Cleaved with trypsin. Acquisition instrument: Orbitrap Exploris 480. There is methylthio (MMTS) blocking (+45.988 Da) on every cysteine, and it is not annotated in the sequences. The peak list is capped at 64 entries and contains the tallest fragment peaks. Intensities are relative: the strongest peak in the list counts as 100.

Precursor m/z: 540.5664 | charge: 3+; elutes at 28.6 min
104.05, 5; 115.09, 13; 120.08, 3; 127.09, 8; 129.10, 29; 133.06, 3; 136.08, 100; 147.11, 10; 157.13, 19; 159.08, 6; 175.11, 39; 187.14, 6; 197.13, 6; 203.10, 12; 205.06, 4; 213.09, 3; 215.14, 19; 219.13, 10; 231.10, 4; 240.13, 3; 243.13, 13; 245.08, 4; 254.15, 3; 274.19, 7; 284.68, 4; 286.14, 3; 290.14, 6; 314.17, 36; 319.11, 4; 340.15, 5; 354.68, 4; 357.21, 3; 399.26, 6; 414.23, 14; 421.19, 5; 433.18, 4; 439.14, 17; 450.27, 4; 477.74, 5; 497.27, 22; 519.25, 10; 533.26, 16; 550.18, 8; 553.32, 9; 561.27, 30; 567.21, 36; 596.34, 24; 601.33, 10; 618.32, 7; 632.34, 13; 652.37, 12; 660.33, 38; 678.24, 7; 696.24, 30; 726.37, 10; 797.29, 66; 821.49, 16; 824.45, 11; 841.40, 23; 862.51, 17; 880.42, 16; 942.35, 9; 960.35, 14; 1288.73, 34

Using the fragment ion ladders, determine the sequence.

At charge 3+, a precursor m/z of 540.5664 gives a neutral mass of 1618.677 Da.

y series, reading in from the C-terminus, initial value water plus a proton (19.018):
y2 290.14: +271.12 = a gap that could be D + R
y3 439.14: +149.00 = C(+45.99)
y4 567.21: +128.07 = Q
y5 696.24: +129.03 = E
y6 797.29: +101.05 = T
y7 960.35: +163.06 = Y
MH+ exceeds the last y ion by 659.33, corresponding to an unread stretch

In the b series, reading runs from the N-terminus and begins at a proton (1.007):
b ion 357.21: +356.20 = an unread stretch
b ion 414.23: +57.02 = G
b ion 561.27: +147.04 = M(+15.99)
b ion 660.33: +99.06 = V

Combined: [gap 356.20]GM(+15.99)VYTEQC[gap 271.12]. These steps give only the mass of each gap.

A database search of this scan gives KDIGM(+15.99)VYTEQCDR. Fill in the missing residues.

356.20 = KDI (calculated 356.206)
271.12 = DR (calculated 271.128)
Calculated mass 1618.679 Da; observed 1618.677 Da.

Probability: 0.99
What each peak is:
imm(M) 104.05
imm(Y) 136.08
internal TE-CO 203.10
internal GM(+15.99) 205.06
internal TE-H2O 213.09
internal TE 231.10
internal DIG 286.14
y2 290.14
b3 357.21
b4 414.23
internal DIGM(+15.99) 433.18
y3 439.14
b5-CH4SO 497.27
y4-NH3 550.18
b5 561.27
y4 567.21
b6-CH4SO 596.34
a6 632.34
b6 660.33
y5-H2O 678.24
y5 696.24
y6 797.29
y7-H2O 942.35
y7 960.35